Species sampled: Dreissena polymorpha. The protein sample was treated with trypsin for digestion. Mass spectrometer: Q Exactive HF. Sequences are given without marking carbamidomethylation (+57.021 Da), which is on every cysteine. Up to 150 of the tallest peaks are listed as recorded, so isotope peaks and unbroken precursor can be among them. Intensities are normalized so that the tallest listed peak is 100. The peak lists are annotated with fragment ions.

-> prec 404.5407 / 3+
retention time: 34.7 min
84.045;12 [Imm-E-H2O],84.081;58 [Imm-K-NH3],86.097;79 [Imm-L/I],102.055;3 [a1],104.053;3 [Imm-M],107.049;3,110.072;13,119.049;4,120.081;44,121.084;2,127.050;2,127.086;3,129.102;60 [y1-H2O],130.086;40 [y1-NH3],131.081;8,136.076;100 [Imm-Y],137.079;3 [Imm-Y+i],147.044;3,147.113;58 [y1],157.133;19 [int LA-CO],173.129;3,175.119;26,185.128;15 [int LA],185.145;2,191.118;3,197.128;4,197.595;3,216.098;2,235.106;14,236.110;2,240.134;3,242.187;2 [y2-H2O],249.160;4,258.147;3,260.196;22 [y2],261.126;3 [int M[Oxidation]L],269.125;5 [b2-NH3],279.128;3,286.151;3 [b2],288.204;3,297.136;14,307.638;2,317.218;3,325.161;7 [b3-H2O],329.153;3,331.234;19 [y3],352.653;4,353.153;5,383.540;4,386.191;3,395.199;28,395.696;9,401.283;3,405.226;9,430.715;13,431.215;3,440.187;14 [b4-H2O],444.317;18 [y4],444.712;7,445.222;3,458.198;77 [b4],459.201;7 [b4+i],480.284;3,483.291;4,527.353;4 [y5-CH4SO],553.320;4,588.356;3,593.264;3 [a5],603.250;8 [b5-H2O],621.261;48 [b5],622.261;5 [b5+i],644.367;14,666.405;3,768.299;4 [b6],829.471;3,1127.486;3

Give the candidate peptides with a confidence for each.
ERGDYM[Oxidation]LAIK (almost certain, 99%)

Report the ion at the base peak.
You are looking at Imm-Y at m/z 136.076, which corresponds to the immonium ion of tyrosine.

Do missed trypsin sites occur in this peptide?
Missed cleavages: 1; C-terminal to R2.